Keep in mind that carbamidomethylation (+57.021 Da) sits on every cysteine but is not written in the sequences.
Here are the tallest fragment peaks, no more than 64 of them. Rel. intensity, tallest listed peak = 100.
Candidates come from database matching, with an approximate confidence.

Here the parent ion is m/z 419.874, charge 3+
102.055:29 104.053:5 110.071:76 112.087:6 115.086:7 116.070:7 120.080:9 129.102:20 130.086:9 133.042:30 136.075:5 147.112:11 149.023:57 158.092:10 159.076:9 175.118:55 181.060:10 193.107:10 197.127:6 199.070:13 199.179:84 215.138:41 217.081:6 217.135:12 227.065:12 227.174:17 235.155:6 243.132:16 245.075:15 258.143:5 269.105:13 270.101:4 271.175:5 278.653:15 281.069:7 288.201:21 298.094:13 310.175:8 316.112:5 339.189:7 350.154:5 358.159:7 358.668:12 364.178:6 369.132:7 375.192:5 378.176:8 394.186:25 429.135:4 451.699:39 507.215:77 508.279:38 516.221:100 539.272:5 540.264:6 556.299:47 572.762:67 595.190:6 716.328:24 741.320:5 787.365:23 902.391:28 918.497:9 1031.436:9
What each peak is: 175.118 (y1); 288.201 (y2); 556.299 (y4); 278.653 (y4^2); 716.328 (y5); 358.668 (y5^2); 787.365 (y6); 394.186 (y6^2); 902.391 (y7); 451.699 (y7^2); 1031.436 (y8); 516.221 (y8^2); 572.762 (y9^2); 227.174 (b2); 158.092 (y1-17); 271.175 (y2-17); 539.272 (y4-17); 350.154 (y5-17^2); 507.215 (y8-18^2); 199.179 (a2); 215.138 (int(LE-28)); 217.081 (int(ED-28)); 227.065 (int(ED-18)); 243.132 (int(LE)); 245.075 (int(ED)); 269.105 (int(HM)); 270.101 (int(CH-28)); 298.094 (int(CH)); 316.112 (int(EDA)); 358.159 (int(LED)); 369.132 (int(ACH)); 429.135 (int(CHM)); 102.055 (imm(E)); 104.053 (imm(M)); 110.071 (imm(H)); 112.087 (imm(R-17)); 133.042 (imm(C(cam)))
Potential peptides:
- LLEDACHMLR, 99%
Modified residues: only the fixed ones
Theoretical neutral mass: 1256.6006 Da
Bonds covered: 8 of 9
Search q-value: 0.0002
Measured neutral mass: 1256.600 Da

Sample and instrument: organism=Brugia malayi. Sample conditions: material: whole worms; time: adult male; treatment: PNGase F deglycosylation in 18O water; extract: total tryptic peptides (no enrichment). Proteins were proteolysed with trypsin. The spectra were recorded on Q Exactive.